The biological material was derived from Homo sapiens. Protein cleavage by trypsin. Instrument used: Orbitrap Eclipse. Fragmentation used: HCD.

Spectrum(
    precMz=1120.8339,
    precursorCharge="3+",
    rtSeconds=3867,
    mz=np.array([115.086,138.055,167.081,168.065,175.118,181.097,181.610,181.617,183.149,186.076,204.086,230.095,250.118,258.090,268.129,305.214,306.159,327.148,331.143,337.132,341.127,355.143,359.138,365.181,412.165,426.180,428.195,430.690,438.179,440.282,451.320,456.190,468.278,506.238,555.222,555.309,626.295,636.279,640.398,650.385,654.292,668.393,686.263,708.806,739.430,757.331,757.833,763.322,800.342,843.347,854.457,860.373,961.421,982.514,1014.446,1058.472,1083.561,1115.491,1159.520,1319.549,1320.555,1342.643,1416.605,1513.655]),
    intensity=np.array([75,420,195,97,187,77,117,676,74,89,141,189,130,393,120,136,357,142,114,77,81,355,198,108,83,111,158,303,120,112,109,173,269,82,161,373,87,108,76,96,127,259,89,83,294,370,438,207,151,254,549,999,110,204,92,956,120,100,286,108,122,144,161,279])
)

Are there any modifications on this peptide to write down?
Yes, it carries a TMTpro tag on the N-terminus, phosphorylation on S12, carbamidomethylation on C17 and carbamidomethylation on C23.

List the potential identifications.
- [TMTpro]-YSLADQTSGDQS[Phospho]PLPPC[Carbamidomethyl]TPTPPC[Carbamidomethyl]AEMR	0.95

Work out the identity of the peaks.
{"y1": 175.118, "int. PC[Carbamidomethyl]-CO": 230.095, "int. PC[Carbamidomethyl]": 258.090, "tag ion": 305.214, "y2": 306.159, "int. PC[Carbamidomethyl]T-H2O": 341.127, "int. PPC[Carbamidomethyl]": 355.143, "int. PC[Carbamidomethyl]T": 359.138, "int. PPC[Carbamidomethyl]A": 426.180, "y7++": 430.690, "a1": 440.282, "int. PPC[Carbamidomethyl]T": 456.190, "b1": 468.278, "y4": 506.238, "int. PPC[Carbamidomethyl]AE": 555.222, "b2": 555.309, "a3": 640.398, "b3-H2O": 650.385, "int. PPC[Carbamidomethyl]TPT": 654.292, "b3": 668.393, "int. PPC[Carbamidomethyl]AEM": 686.263, "y12++": 708.806, "b4": 739.430, "y13++": 757.331, "y13++ isotope": 757.833, "y6": 763.322, "y7-NH3": 843.347, "b5": 854.457, "y7": 860.373, "y8": 961.421, "b6": 982.514, "y9": 1058.472, "b7": 1083.561, "y10": 1159.520, "y11": 1319.549, "y11 isotope": 1320.555, "b10": 1342.643, "y12": 1416.605, "y13": 1513.655}

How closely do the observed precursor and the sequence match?
Calc. m/z 1120.8351, error -1.1 ppm.

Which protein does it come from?
Tyrosine-protein phosphatase non-receptor type 11 (PTPN11, Q06124), residues 547 to 573.